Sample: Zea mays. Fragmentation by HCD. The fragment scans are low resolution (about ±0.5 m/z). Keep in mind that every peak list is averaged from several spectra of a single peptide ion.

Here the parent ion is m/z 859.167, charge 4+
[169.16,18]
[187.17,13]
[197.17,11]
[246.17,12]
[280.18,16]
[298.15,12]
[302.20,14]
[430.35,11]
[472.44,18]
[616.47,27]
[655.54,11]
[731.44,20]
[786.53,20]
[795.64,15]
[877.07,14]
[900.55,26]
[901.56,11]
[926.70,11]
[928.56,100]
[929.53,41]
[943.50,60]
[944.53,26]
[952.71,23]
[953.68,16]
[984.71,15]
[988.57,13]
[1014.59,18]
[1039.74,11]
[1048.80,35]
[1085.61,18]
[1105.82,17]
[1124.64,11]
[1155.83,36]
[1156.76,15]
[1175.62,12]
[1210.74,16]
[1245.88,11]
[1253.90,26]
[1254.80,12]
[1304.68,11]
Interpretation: ATRAEQEAAPVTIEDVDLSSHQAAPDDGELAAR (90%)
Formula: C142H229N43O56
Monoisotopic mass: 3432.6393 Da
Share of listed intensity explained: 70%
Residues the ladder does not order: A1-E7, P10-V11, T12-I13, E14-V16, D17-Q22, P25-D26, L30-A31, A32-R33
Peak assignments:
[169.16,18] ?
[187.17,13] ?
[197.17,11] ?
[246.17,12] y(2)
[280.18,16] y(5)(2+)
[298.15,12] ?
[302.20,14] ?
[430.35,11] y(4)
[472.44,18] y(9)(2+)
[616.47,27] y(6)
[655.54,11] ?
[731.44,20] y(7)
[786.53,20] b(7)
[795.64,15] ?
[877.07,14] y(17)(2+)
[900.55,26] a(9)
[901.56,11] ?
[926.70,11] y(18)(2+) or y(27)(3+)
[928.56,100] b(9)
[929.53,41] b(9) M+1
[943.50,60] y(9)
[944.53,26] y(9) M+1
[952.71,23] ?
[953.68,16] ?
[984.71,15] ?
[988.57,13] ?
[1014.59,18] y(10)
[1039.74,11] y(20)-H2O(2+)
[1048.80,35] y(20)(2+)
[1085.61,18] y(11)
[1105.82,17] ?
[1124.64,11] b(11)
[1155.83,36] y(22)(2+)
[1156.76,15] ?
[1175.62,12] ?
[1210.74,16] b(23)(2+)
[1245.88,11] ?
[1253.90,26] y(24)(2+)
[1254.80,12] ?
[1304.68,11] ?